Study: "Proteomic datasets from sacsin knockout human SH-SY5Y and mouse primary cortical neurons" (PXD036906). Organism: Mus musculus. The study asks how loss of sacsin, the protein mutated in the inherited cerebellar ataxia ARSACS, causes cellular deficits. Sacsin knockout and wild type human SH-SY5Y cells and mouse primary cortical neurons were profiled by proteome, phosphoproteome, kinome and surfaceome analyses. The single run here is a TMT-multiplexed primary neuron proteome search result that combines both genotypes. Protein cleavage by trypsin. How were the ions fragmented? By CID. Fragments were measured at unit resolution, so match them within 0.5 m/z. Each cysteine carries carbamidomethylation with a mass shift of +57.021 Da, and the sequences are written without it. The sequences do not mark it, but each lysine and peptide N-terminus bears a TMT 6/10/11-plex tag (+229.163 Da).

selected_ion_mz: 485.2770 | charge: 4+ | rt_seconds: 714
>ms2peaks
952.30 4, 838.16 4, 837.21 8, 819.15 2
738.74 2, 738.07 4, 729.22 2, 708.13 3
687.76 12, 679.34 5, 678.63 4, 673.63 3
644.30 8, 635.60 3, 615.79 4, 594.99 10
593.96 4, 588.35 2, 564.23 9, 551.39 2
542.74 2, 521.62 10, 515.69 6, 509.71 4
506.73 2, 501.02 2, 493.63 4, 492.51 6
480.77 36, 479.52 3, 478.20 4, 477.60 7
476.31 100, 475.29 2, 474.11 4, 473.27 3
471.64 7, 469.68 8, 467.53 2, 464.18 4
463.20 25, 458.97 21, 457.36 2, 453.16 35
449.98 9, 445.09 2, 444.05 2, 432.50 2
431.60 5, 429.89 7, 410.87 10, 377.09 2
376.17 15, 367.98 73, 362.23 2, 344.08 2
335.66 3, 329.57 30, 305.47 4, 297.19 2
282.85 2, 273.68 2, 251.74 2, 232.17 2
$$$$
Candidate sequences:
* RKQDDEGSTSK (prob. 99%)
PTMs: only the fixed ones; Precursor mass error: +0.1 ppm; Matched intensity: 59%; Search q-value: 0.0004; Protein: X-ray repair cross-complementing protein 6 (Xrcc6, P23475); Location: 541-551; Protein's organism: Mus musculus; Neutral mass: 1937.079 Da; Order taken from the database: R1-D4
Identified fragments:
- 367.98: b5³⁺
- 376.17: y1
- 377.09: y1 isotope
- 410.87: b6³⁺ or y6-NH3²⁺
- 458.97: b8³⁺
- 463.20: y2
- 464.18: y2 isotope
- 476.31: y7²⁺
- 480.77: precursor-H2O⁴⁺
- 521.62: b10³⁺
- 551.39: b5²⁺
- 564.23: y3
- 615.79: b6²⁺
- 644.30: b7²⁺
- 687.76: b8²⁺
- 952.30: y7